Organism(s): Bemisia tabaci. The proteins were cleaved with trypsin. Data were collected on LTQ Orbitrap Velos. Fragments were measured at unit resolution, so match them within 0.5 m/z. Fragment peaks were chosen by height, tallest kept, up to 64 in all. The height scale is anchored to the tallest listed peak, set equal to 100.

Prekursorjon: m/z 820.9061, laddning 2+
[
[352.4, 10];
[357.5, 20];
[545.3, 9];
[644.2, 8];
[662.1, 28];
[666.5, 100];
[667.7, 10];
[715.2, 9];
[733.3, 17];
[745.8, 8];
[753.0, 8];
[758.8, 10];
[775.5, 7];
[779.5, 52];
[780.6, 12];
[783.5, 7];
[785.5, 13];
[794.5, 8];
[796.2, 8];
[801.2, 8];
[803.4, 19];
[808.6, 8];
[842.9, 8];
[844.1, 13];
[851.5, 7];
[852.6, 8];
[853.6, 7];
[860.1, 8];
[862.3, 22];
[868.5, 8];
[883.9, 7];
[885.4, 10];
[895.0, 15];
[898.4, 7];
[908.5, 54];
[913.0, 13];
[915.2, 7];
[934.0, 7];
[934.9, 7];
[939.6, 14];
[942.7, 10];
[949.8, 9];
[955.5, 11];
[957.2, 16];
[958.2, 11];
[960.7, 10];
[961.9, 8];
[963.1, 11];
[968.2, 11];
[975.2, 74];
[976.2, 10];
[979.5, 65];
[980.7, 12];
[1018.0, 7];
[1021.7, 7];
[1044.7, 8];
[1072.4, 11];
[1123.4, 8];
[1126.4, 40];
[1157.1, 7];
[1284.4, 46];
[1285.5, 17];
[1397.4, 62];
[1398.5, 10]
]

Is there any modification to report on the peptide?
Yep: methylthio (MMTS) blocking on C2.

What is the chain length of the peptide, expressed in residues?
The peptide is 14 residues long.

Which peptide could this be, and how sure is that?
1. SC[Methylthio]DYFAEIPVIIPK - 0.99

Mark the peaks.
666.5  y6
779.5  y7 +I
908.5  y8 +E
979.5  y9 +A
1126.4  y10 +F
662.1  b5
733.3  b6 +A
862.3  b7 +E
975.2  b8 +I
1072.4  b9 +P
1284.4  b11 +VI
1397.4  b12 +I
644.2  b5-18
715.2  b6-18
844.1  b7-18
957.2  b8-18
780.6  y7 iso1
958.2  b8-18 iso1
976.2  b8 iso1
1285.5  b11 iso1
1398.5  b12 iso1